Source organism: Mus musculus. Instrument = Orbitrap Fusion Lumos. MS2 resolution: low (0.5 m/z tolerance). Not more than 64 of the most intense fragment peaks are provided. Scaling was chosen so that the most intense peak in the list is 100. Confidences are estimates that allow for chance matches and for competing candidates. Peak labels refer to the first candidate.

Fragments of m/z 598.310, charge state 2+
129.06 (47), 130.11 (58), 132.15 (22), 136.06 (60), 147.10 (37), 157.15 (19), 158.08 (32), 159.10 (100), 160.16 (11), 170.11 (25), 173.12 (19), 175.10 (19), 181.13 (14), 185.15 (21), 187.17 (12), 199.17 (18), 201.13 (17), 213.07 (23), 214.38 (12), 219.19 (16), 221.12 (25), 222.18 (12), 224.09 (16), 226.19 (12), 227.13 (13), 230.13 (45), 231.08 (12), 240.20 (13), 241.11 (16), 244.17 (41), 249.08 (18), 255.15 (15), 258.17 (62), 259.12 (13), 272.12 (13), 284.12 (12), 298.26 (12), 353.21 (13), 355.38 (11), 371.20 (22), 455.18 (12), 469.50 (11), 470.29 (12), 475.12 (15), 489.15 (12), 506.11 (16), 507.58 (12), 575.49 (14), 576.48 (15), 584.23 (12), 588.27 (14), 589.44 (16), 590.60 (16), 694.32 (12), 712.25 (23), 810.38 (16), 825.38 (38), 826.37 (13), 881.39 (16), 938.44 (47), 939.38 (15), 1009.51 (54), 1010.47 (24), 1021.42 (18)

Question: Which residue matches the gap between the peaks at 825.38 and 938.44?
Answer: Subtraction gives 113.06, which matches the residue mass of leucine or isoleucine (L/I) (113.08).

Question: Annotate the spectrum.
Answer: 175.10 (y1 +R); 712.25 (y5); 825.38 (y6 +I); 938.44 (y7 +I); 371.20 (b3 +QEI); 1021.42 (b8); 157.15 (y1-H2O); 158.08 (y1-NH3); 241.11 (b2-NH3); 353.21 (b3-H2O); 230.13 (a2); 258.17 (b2 or y2-H3PO4); 694.32 (b6-H2O or y5-H2O); 589.44 (p-H2O 2+); 826.37 (y6 13C); 939.38 (y7 13C)

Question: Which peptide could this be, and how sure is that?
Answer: QEIILDKT[Phospho]R
Est. probability: 0.95